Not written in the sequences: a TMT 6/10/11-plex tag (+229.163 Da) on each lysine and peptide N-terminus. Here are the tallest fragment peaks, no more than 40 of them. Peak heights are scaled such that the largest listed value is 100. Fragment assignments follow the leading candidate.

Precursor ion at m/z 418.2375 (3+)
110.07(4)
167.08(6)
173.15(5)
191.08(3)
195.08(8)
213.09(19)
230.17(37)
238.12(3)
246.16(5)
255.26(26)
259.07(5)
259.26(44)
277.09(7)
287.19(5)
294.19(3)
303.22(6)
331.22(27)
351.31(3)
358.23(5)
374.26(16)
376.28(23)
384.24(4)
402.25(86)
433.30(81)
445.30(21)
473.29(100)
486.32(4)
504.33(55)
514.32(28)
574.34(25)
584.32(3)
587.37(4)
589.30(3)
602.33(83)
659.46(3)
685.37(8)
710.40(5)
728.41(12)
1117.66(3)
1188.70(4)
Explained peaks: 376.28 (y1), 433.30 (y2), 504.33 (y3), 331.22 (b1), 402.25 (b2), 473.29 (b3), 602.33 (b4), 486.32 (y3-18), 587.37 (y4-64), 384.24 (b2-18), 584.32 (b4-18), 685.37 (b5-64), 303.22 (a1), 374.26 (a2), 445.30 (a3), 574.34 (a4), 259.07 (internal EM[Oxidation]-18), 277.09 (internal EM[Oxidation]), 230.17 (intact tag)
Peptide: TAAEM[Oxidation]AGK
Probability: 99%
Modifications: oxidation on M5 | Molecular formula: C47[13C]8H95N11[15N]2O17S | Theoretical neutral mass: 1251.6899 Da | Precursor error: +0.6 ppm | Intensity explained: 75% | Bond coverage: 7 of 7 | Protein match: Seed biotin-containing protein SBP65 (KIW84_057599, A0A9D4X1H4) | Location: 381-388 | Protein's organism: Pisum sativum | Neutral mass: 1251.691 Da | Order not shown by the fragments: none

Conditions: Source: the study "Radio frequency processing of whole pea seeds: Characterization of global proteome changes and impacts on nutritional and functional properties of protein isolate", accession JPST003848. The sample under study is from Lathyrus oleraceus subsp. oleraceus. Sample details: material: seed protein isolate. Enzymatic digestion was performed using trypsin. Spectrometer: Q Exactive.